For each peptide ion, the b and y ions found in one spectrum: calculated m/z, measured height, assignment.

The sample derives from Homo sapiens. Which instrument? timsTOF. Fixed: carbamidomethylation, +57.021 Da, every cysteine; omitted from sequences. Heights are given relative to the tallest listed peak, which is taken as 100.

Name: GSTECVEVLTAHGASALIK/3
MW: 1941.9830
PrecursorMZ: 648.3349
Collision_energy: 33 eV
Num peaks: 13
531.350 52 y5
541.322 61 y11 2+
590.856 83 y12 2+
655.377 36 y13 2+
659.409 58 y7
704.912 72 y14 2+
784.927 69 y15 2+
796.468 100 y8
849.448 61 y16 2+
867.505 45 y9
899.972 74 y17 2+
968.552 8 y10
1081.636 75 y11

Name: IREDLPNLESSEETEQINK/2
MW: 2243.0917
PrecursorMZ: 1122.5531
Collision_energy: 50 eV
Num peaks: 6
261.156 72 y2
514.262 46 b4
627.346 100 b5
732.389 49 y6
951.526 64 b8
1167.600 27 b10

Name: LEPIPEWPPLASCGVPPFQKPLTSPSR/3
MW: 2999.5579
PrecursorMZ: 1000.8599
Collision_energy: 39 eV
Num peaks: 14
340.187 55 b3
453.271 75 b4
550.324 31 b5
677.878 100 y12 2+
679.366 57 b6
755.922 7 y14 2+
757.420 19 y7
865.445 43 b7
962.498 46 b8
1013.574 43 y9
1068.567 38 y20 2+
1161.607 34 y21 2+
1226.128 35 y22 2+
1274.655 56 y23 2+

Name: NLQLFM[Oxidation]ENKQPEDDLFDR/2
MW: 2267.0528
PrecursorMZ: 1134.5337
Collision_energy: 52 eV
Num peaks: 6
616.345 36 b5
909.395 21 y7
1006.466 30 b8
1134.506 100 y9
1134.561 68 b9
1262.620 38 b10

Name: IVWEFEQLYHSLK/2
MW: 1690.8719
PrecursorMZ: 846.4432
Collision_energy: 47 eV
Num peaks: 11
347.229 73 y3
399.239 62 b3
484.288 39 y4
528.282 61 b4
647.351 28 y5
760.435 51 y6
804.393 17 b6
888.494 100 y7
1017.536 37 y8
1164.605 9 y9
1479.727 21 y11

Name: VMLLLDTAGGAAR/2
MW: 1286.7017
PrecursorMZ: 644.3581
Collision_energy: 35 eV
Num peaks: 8
344.200 32 b3
431.236 61 y5
603.321 37 y7
718.348 72 y8
831.432 92 y9
857.480 70 b8
944.516 46 y10
1057.600 100 y11

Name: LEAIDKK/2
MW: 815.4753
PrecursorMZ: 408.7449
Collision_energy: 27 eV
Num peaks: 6
243.134 37 b2
314.171 28 b3
390.235 100 y3
503.319 22 y4
574.356 75 y5
703.398 34 y6

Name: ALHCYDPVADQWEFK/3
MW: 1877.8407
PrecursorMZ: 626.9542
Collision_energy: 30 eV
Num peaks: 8
609.303 19 y4
635.780 66 b11 2+
737.362 40 y5
760.308 100 b6
852.389 45 y6
857.361 28 b7
923.426 69 y7
956.429 34 b8

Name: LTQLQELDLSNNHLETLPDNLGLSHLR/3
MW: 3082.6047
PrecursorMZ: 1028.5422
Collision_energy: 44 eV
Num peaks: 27
288.203 64 y2
343.198 63 b3
456.282 43 b4
561.307 82 y10 2+
584.340 75 b5
625.378 34 y5
668.373 55 y12 2+
682.399 48 y6
713.383 79 b6
810.423 100 b14 2+
826.467 35 b7
857.965 36 y15 2+
874.944 84 b15 2+
925.468 53 b16 2+
941.494 28 b8
972.008 63 y17 2+
982.010 78 b17 2+
1015.524 52 y18 2+
1030.537 48 b18 2+
1072.066 63 y19 2+
1121.606 19 y10
1129.580 47 y20 2+
1186.122 48 y21 2+
1250.643 85 y22 2+
1314.672 38 y23 2+
1335.738 19 y12
1371.214 49 y24 2+

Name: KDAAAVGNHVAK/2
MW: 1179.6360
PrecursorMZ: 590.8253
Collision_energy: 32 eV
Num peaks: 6
556.309 35 b6
625.342 100 y6
724.410 31 y7
727.373 43 b8
866.484 29 y9
937.521 43 y10

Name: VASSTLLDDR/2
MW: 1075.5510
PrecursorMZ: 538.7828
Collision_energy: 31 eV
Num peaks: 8
290.146 33 y2
405.173 52 y3
518.257 81 y4
631.341 40 y5
732.389 13 y6
819.421 38 y7
906.453 100 y8
977.490 38 y9

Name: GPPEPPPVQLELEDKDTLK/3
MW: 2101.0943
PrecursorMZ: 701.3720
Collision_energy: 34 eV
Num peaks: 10
381.177 64 b4
476.271 34 y4
602.327 53 y10 2+
666.356 100 y11 2+
812.943 67 y14 2+
861.470 47 y15 2+
871.436 35 b16 2+
899.462 19 b9
925.991 42 y16 2+
974.517 43 y17 2+

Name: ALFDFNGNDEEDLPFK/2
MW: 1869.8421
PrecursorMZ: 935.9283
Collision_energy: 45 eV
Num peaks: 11
391.234 64 y3
447.224 69 b4
504.318 35 y4
594.292 44 b5
619.345 100 y5
748.388 48 y6
765.357 69 b7
992.457 20 y8
1123.469 47 b10
1163.521 59 y10
1277.564 23 y11